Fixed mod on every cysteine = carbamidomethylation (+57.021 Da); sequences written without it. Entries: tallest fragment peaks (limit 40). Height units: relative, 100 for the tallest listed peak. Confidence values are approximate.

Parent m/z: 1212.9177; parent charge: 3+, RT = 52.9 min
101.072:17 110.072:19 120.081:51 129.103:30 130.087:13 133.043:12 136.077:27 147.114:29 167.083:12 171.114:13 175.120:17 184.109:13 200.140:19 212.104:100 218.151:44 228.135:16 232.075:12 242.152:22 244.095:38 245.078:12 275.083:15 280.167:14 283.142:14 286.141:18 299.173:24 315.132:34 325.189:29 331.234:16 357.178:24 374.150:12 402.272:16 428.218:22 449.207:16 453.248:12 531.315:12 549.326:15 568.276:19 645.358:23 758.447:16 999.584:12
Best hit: YGLDACNVGDEGGFAPNIQDNMEGLQLLNEAIAK
Conf.: 90%
Runners-up: nothing close
Modifications: only the fixed ones | Molecular formula: C155H242N42O55S2 | Calculated mass: 3635.6872 Da | Intensity explained: 68% | Bonds covered: 9 of 33 | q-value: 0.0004 | Taxon: Clonorchis sinensis | Measured neutral mass: 3635.731 Da | Order not fixed by the main ion series: Y1-D4, A5-L25, Q26-L27
Marked peaks:
m/z 101.072: Q immonium
m/z 120.081: F immonium
m/z 129.103: y1-18
m/z 130.087: y1-17
m/z 133.043: C(cam) immonium
m/z 136.077: Y immonium
m/z 147.114: y1
m/z 200.140: y2-18
m/z 218.151: y2
m/z 244.095: int(EGG)
m/z 283.142: int(APN)
m/z 286.141: int(GLD)
m/z 299.173: int(GLQ)
m/z 315.132: int(NEA)
m/z 325.189: int(PNI)
m/z 331.234: y3
m/z 357.178: int(IQD)
m/z 374.150: int(CNV)
m/z 402.272: y4
m/z 428.218: int(EGLQ)
m/z 449.207: b4
m/z 453.248: int(PNIQ)
m/z 531.315: y5
m/z 568.276: int(PNIQD)
m/z 645.358: y6
m/z 758.447: y7
m/z 999.584: y9

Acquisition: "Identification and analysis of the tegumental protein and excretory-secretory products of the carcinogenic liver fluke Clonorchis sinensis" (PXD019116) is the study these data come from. Species listed for the study: Rattus norvegicus and Clonorchis sinensis. Conditions of this sample: time: adult stage. Cleaved with trypsin. MS/MS acquired on LTQ Orbitrap Elite.